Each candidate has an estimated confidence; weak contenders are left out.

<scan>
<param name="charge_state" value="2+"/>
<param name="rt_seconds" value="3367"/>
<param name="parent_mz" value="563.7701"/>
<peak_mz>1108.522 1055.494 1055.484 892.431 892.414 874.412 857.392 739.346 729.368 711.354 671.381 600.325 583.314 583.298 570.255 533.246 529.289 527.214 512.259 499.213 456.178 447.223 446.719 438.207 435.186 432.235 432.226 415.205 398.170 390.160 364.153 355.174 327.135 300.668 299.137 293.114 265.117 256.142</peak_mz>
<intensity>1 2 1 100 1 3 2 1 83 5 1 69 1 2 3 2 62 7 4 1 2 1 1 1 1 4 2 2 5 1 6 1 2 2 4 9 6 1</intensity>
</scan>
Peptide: AYYEAPWAR
Match confidence: confident
Close rivals: -
Chemical formula: C54H71N13O14
Calculated monoisotopic mass: 1125.5243 Da
Cleavages seen: 6 of 8
Observed mass: 1125.526 Da
Termini: one end was not made by the enzyme
Residues the ladder does not order: W7-R9
Matched peaks: 432.235 (y3) | 529.289 (y4) | 600.325 (y5) | 300.668 (y5^2) | 729.368 (y6) | 892.431 (y7) | 446.719 (y7^2) | 1055.494 (y8) | 398.170 (b3) | 527.214 (b4) | 415.205 (y3-NH3) | 512.259 (y4-NH3) | 583.298 (y5-NH3) | 711.354 (y6-H2O) | 874.412 (y7-H2O) | 438.207 (y7-NH3^2) | 265.117 (int. YE-CO) | 293.114 (int. YE) | 299.137 (int. YY-CO) | 327.135 (int. YY) | 355.174 (int. APW) | 364.153 (int. YEA) | 456.178 (int. YYE) | 447.223 (y7^2 13C)

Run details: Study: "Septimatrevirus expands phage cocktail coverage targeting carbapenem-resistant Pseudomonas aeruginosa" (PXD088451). enzyme=trypsin. The mass spectrometer was timsTOF HT.